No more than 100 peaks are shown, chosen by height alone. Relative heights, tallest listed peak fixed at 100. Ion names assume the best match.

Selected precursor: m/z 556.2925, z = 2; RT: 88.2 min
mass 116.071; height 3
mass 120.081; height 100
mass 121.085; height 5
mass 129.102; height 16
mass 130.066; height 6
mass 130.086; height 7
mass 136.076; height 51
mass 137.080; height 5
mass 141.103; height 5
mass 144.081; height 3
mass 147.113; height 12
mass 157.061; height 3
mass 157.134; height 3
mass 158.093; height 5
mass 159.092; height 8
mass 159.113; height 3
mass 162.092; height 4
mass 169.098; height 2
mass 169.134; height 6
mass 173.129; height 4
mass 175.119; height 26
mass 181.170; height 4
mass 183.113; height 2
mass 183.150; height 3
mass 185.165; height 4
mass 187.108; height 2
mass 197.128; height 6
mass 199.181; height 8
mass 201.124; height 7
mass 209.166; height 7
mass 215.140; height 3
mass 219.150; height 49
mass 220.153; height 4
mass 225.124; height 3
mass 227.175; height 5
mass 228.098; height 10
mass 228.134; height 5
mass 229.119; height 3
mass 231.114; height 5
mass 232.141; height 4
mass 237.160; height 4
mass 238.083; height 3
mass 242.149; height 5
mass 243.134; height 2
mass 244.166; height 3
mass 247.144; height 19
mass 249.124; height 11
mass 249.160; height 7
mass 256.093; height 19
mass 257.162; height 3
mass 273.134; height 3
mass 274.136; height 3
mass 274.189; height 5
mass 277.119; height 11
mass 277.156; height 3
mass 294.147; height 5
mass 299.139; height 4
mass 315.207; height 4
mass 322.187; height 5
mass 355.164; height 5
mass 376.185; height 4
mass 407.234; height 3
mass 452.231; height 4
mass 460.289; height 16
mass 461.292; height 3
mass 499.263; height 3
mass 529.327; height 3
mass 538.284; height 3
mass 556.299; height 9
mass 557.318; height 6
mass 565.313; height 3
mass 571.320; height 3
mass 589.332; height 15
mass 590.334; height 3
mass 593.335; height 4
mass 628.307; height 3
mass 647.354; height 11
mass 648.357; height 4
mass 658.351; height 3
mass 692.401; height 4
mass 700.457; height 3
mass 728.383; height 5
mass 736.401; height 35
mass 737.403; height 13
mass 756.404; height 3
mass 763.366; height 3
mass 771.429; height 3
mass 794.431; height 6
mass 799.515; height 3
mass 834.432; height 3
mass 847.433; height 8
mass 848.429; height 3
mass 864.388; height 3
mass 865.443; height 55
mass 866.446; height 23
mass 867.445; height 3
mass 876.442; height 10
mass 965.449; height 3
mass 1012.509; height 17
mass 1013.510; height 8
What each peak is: 120.081 immonium F, 865.443 y7, 219.150 a2, 736.401 y6, 175.119 y1, 866.446 y7+i, 247.144 b2, 1012.509 y8, 460.289 y4, 589.332 y5, 737.403 y6+i, 249.124 int. FE-CO, 277.119 int. FE, 847.433 y7-H2O, 1013.510 y8+i, 158.093 y1-NH3, 121.085 immonium F+i, 274.189 y2, 376.185 b3, 220.153 a2+i, 590.334 y5+i, 257.162 y2-NH3, 848.429 y7-H2O+i, 571.320 y5-H2O, 867.445 y7+2i, 461.292 y4+i, 159.113 int. SV-CO, 169.098 int. SV-H2O, 187.108 int. SV
Top candidate: VFEFESVVR
Match confidence: firm
Modifications: none
Elemental formula: C52H78N12O15
Monoisotopic mass: 1110.5710 Da
Error: -0.5 ppm
Explained intensity: 54%
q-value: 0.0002
From protein: RING-type domain-containing protein (A0A8R2DKF5)
Protein positions: 434-442
Species: Bombyx mori
Measured neutral mass: 1110.570 Da
Stretches of unproven order: S6-V7

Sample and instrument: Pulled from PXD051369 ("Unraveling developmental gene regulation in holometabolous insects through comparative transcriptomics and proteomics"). The sample was sourced from Bombyx mori. Cleaved with trypsin. Instrument: Orbitrap Exploris 480 (fragmentation by HCD).